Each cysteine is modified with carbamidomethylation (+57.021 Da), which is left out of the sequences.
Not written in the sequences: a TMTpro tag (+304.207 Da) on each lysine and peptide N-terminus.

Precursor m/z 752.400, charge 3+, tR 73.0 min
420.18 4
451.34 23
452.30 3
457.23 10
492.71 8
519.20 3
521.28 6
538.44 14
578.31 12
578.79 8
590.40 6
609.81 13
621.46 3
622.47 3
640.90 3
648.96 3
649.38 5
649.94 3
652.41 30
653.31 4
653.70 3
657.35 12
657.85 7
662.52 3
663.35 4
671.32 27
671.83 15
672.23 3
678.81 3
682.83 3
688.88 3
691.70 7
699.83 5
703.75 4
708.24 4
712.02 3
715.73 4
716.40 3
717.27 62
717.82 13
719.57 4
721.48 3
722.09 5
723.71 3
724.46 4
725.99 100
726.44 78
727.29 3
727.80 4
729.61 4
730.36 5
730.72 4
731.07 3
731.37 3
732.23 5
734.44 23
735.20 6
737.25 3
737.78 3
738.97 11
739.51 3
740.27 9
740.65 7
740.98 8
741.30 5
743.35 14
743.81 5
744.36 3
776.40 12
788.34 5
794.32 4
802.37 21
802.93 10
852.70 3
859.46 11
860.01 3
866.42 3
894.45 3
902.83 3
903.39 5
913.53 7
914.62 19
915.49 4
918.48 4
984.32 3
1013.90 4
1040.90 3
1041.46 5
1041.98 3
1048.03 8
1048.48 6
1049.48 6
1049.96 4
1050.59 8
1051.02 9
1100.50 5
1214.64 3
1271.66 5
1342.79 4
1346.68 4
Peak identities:
y(3) 652.41
b(9)++ 671.32
y(4)-NH3 734.44
y(1) 451.34
b(11)++ 802.37
y(5) 914.62
y(2) 538.44
b(8)++ 578.31
b(4) 776.40
b(12)++ 859.46
b(5)++ 457.23
y(10)++ 740.27
b(6)++ 492.71
b(5) 913.53
b(3) 590.40
y(8) 1271.66
b(7) 1041.46
y(5) isotope 915.49
b(1) 420.18
y(13)++ 918.48
y(9) 1342.79
y(3) isotope 653.31
y(7) 1214.64
y(1) isotope 452.30
Likeliest peptide: DVAWHAGNWYVNSK (99%)
Modified residues: only the fixed ones
Molecular formula: C92[13C]14H153N23[15N]4O27
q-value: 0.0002
Organism: Streptomyces formicae
Observed mass: 2254.178 Da

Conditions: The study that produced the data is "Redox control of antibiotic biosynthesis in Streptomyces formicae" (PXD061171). The sample originates from Streptomyces formicae. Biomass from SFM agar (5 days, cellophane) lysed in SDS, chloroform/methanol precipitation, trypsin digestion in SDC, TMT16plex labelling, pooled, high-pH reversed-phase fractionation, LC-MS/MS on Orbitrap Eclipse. The sample: material: whole-cell biomass; medium: SFM agar; time: 5 days growth. The digestion used trypsin. The measurements used Orbitrap Eclipse as the mass spectrometer and CID for fragmentation. Low-resolution MS/MS; allow 0.5 m/z on fragment masses.